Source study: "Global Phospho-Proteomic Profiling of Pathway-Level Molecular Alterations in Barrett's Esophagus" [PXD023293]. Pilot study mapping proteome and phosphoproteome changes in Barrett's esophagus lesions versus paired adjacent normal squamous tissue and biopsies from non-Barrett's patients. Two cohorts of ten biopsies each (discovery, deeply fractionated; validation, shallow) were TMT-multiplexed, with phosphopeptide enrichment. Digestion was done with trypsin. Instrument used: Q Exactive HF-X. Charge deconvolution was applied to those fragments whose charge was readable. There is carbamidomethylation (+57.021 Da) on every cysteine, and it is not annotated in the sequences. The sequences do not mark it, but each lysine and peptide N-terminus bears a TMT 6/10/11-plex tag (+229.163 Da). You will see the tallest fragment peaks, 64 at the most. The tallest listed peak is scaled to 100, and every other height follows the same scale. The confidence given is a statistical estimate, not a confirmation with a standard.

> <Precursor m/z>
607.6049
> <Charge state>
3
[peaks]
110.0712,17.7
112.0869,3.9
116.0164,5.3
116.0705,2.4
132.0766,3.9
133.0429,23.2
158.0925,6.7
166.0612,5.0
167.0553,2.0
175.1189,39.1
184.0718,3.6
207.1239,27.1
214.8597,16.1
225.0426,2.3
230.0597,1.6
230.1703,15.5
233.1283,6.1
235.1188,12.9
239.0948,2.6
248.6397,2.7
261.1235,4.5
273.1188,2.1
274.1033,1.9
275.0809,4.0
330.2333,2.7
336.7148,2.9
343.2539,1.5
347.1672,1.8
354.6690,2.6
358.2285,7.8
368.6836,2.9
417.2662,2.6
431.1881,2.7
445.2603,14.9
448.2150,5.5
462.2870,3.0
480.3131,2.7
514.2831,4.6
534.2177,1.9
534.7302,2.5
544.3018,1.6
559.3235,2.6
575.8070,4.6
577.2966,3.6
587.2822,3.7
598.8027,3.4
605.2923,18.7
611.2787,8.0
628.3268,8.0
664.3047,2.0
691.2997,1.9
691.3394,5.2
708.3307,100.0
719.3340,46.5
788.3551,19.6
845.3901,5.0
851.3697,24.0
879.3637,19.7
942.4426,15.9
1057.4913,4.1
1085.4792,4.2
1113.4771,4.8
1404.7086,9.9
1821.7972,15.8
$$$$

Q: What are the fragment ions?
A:
* 110.0712 = Imm-H
* 112.0869 = Imm-R-NH3
* 133.0429 = Imm-C(cam)
* 158.0925 = y1-NH3
* 175.1189 = y1
* 207.1239 = PH-CO internal
* 230.1703 = tag ion
* 233.1283 = PY-CO internal
* 235.1188 = PH internal
* 261.1235 = PY internal
* 273.1188 = y2-NH3
* 274.1033 = TGD internal
* 275.0809 = CN internal
* 330.2333 = a2
* 347.1672 = y3
* 354.6690 = y6²⁺
* 358.2285 = b2
* 417.2662 = a3
* 431.1881 = y4-NH3
* 445.2603 = b3
* 448.2150 = y4
* 534.2177 = PYTGD internal
* 577.2966 = a4
* 587.2822 = b4-H2O
* 605.2923 = b4
* 611.2787 = y5
* 691.2997 = y6-NH3
* 691.3394 = a5
* 708.3307 = y6
* 719.3340 = b5
* 845.3901 = y7
* 851.3697 = a6
* 879.3637 = b6
* 942.4426 = y8
* 1085.4792 = a8
* 1113.4771 = b8

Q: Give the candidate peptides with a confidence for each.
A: GASCNCPHPYTGDR
Estimated confidence: 0.99

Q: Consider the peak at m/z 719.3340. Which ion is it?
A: m/z 719.3340 is assigned as b5, that is, the first 5 residues (GASCN), charge 1+.